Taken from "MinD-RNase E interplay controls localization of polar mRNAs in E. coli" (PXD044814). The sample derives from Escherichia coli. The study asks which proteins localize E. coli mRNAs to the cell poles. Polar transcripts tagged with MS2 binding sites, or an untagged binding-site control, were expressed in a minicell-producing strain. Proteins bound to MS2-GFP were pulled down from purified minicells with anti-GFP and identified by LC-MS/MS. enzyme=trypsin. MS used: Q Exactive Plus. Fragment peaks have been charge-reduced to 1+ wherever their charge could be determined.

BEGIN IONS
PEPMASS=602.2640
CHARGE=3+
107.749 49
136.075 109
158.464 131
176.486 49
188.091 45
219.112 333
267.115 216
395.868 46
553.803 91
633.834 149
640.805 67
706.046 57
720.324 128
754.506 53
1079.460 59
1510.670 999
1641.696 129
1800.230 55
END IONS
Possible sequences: {"YMAC(cam)TNEEC(cam)KNTRK": "toss-up, 60%", "anything else": "toss-up, 40%"}
Fragment ions:
1510.670  y12
267.115  a2
1641.696  y13
720.324  y11(2+)
136.075  imm Y